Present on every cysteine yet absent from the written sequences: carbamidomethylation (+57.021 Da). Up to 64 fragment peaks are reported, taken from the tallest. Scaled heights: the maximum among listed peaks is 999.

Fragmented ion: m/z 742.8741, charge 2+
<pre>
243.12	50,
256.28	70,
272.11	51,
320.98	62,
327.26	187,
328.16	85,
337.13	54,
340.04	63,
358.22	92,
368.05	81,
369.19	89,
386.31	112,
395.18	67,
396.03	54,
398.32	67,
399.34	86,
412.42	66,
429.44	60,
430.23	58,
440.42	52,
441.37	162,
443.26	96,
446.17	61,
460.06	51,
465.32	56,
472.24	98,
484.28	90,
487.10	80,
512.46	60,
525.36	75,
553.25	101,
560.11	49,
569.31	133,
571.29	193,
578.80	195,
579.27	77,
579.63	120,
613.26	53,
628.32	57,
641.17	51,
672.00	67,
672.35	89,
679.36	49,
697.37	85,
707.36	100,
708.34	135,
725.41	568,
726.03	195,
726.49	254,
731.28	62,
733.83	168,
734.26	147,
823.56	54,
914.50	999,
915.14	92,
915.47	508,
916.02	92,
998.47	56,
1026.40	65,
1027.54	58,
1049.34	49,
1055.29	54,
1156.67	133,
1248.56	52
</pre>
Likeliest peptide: AAADGGKPSATAGPWK
Confidence in the match: firm
Calculated monoisotopic mass: 1483.7419 Da
Bonds covered: 7 of 15
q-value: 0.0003
Protein match: oligopeptidase A (AB1Y20_021400, A0AB34JI59)
Marked peaks:
a_5 358.22
b_5-NH3 or b_9-H2O++ 369.19
b_5 386.31
b_6 443.26
b_7-H2O 553.25
b_7 571.29
y_12++ 578.80
y_14++ 672.00
y_15++ 707.36
precursor-H2O++ 733.83
y_9 914.50
b_12 998.47
y_12 1156.67

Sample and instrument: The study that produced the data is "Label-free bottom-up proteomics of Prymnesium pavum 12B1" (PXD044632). Material from Prymnesium parvum was analysed. Experimental condition: strain: 12B1; material: lyophilized cell pellet; extract: tryptic peptides (urea/SDS lysate). Protease used: trypsin. Instrument: Orbitrap Fusion; fragmentation: CID. The fragment scans are low resolution (about ±0.5 m/z).